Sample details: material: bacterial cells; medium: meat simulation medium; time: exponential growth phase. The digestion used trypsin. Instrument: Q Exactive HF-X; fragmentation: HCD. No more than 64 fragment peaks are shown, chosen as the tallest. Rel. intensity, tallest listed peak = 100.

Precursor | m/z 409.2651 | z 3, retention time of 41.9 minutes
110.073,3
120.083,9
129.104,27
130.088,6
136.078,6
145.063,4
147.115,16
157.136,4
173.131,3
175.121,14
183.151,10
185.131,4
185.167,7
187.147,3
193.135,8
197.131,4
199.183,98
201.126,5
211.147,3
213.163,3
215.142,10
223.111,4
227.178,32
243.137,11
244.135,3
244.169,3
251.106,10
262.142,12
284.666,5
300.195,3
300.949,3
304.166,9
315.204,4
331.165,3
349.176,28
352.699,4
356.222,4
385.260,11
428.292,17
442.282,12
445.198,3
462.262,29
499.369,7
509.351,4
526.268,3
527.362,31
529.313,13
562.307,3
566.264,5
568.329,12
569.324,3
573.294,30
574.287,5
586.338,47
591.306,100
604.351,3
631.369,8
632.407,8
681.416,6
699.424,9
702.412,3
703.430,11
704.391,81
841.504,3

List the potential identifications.
KSVIVLGSGPIR [99%]

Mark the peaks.
175.121  y1
193.135  y3++
284.666  y6-H2O++
300.195  int(SVI)
315.204  b3
385.260  y3
428.292  b4
442.282  y4
499.369  a5
509.351  b5-H2O
527.362  b5
529.313  y5
568.329  y6-H2O
586.338  y6
681.416  y7-H2O
699.424  y7
Likely interfering peptide: ILELSDK [z=2] - y1 147.115, b2 227.178, y2 262.142, y3 349.176, b3 356.222, y4 462.262, y5 591.306, y6 704.391